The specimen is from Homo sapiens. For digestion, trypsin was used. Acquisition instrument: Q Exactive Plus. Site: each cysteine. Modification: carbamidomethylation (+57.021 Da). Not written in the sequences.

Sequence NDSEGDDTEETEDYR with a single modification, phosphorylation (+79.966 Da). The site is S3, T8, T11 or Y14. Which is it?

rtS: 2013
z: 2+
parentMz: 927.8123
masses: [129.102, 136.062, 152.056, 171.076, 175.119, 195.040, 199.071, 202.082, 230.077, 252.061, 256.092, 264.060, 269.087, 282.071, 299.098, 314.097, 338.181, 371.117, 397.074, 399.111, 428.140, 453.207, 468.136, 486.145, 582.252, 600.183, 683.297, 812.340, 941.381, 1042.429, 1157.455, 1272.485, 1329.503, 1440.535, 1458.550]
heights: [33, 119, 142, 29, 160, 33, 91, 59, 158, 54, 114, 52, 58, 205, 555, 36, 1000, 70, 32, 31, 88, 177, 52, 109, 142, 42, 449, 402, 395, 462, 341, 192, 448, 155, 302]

Localized to S3: NDS[+79.9663]EGDDTEETEDYR. When tested against y8 at 1042.429, y9 at 1157.455 and y11 at 1329.503, the placement at S3 holds and the placement at T8 does not. A fit to y5 at 683.297, y8 at 1042.429 and y11 at 1329.503 is obtained with S3 and not with T11. Ion evidence (y2 at 338.181, y5 at 683.297 and y8 at 1042.429) fits S3, not Y14.

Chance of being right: 99%
Fragment ions:
y1	175.119
a2	202.082
b2	230.077
b3-H3PO4	299.098
y2	338.181
b3	397.074
b4-H3PO4	428.140
y3	453.207
y4	582.252
b6-H3PO4	600.183
y5	683.297
y6	812.340
y7	941.381
y8	1042.429
y9	1157.455
y10	1272.485
y11	1329.503
y12-H2O	1440.535
y12	1458.550